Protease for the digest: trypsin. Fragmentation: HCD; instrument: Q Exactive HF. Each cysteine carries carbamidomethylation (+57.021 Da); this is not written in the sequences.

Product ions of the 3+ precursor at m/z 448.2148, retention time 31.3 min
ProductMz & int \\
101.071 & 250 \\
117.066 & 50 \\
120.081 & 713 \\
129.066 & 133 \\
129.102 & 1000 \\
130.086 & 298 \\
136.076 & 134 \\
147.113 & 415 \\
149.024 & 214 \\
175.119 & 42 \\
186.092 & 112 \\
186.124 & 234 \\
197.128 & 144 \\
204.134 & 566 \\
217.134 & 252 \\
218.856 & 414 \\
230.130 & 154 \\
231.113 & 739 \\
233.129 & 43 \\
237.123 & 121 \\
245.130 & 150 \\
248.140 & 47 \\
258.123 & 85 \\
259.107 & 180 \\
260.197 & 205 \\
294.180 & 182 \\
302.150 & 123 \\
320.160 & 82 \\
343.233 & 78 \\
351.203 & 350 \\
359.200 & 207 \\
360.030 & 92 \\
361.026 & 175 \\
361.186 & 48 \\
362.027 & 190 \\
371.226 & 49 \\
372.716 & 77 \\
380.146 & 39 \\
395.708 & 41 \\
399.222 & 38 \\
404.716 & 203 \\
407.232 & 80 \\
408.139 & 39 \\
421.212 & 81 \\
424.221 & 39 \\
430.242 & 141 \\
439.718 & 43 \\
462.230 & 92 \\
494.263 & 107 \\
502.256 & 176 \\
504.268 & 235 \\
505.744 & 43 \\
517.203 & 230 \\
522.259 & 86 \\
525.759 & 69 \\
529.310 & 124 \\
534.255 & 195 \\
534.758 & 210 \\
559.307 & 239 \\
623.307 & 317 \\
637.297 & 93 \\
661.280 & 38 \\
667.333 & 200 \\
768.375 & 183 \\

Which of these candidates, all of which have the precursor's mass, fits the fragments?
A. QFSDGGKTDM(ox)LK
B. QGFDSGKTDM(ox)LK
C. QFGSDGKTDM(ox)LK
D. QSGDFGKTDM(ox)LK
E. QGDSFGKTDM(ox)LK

C - QFGSDGKTDM(ox)LK. Matched b and y ions per candidate: 7 for A, 7 for B, 9 for C, 6 for D and 6 for E.

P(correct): 99%
Annotated peaks: 101.071 -> a1 | 120.081 -> imm. F | 129.102 -> y1-H2O | 130.086 -> y1-NH3 | 147.113 -> y1 | 248.140 -> a2 | 258.123 -> b2-H2O | 259.107 -> b2-NH3 | 260.197 -> y2 | 343.233 -> y3-CH4SO | 372.716 -> y7-CH4SO²⁺ | 395.708 -> y7-H2O²⁺ | 404.716 -> y7²⁺ | 407.232 -> y3 | 462.230 -> y8²⁺ | 502.256 -> y10-CH4SO²⁺ | 505.744 -> y9²⁺ | 517.203 -> b5-H2O | 522.259 -> y4 | 534.255 -> y10²⁺ | 534.758 -> y10²⁺ M+1 | 559.307 -> y5-CH4SO | 623.307 -> y5